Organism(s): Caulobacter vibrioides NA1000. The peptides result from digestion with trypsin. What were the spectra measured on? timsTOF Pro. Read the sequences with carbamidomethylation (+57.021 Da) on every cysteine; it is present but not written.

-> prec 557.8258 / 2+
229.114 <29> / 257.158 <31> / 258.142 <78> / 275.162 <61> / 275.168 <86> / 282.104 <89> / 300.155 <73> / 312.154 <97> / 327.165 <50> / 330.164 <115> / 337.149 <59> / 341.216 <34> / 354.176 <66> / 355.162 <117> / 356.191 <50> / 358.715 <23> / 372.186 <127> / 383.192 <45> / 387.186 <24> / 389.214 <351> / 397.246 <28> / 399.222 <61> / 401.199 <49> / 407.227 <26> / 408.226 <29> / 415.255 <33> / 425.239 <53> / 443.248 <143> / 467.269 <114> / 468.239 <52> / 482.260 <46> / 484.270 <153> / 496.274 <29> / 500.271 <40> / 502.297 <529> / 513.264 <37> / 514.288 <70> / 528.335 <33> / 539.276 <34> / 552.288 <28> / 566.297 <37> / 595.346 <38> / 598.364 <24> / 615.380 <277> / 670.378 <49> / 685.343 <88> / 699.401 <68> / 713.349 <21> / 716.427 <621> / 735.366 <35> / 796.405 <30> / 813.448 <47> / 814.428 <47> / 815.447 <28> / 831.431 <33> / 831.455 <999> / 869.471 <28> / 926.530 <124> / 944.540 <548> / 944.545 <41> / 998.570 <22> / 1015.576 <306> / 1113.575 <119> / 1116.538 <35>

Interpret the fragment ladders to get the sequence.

The precursor is at m/z 557.8258, its charge is 2+, and its neutral mass is 1113.637 Da.

y ions read from the C-terminal end; the starting point is water plus a proton (19.018):
y2 275.168: +256.150 = possibly K + Q
y3 389.214: +114.046 = N
y4 502.297: +113.083 = L/I
y5 615.380: +113.083 = L/I
y6 716.427: +101.047 = T
y7 831.455: +115.028 = D
y8 944.540: +113.085 = L/I
y9 1015.576: +71.036 = A
How far from the last y ion to MH+? 99.07 = V

Series: b; read from: N-terminus; start: a proton (1.007):
b? 399.222: +398.215 = an open gap
b? 500.271: +101.049 = T

These singly charged ions give only part of the sequence: VALDTLLN{256.150}. L is written for L/I.

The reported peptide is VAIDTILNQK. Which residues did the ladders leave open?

256.150 = QK (calculated 256.154)
Calculated mass 1113.639 Da; observed 1113.637 Da.

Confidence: 99%
Peak labels: 257.158: y2-18, 258.142: y2-17, 275.168: y2, 300.155: internal AID, 312.154: internal IDT-18, 330.164: internal IDT, 341.216: internal ILN, 356.191: internal LNQ, 358.715: y6^2+, 372.186: y3-17, 389.214: y3, 399.222: b4, 401.199: internal AIDT, 407.227: y7-18^2+, 443.248: internal IDTI, 482.260: b5-18, 500.271: b5, 502.297: y4, 595.346: b6-18, 615.380: y5, 699.401: y6-17, 716.427: y6, 813.448: y7-18, 814.428: y7-17, 831.455: y7, 926.530: y8-18, 944.540: y8, 1015.576: y9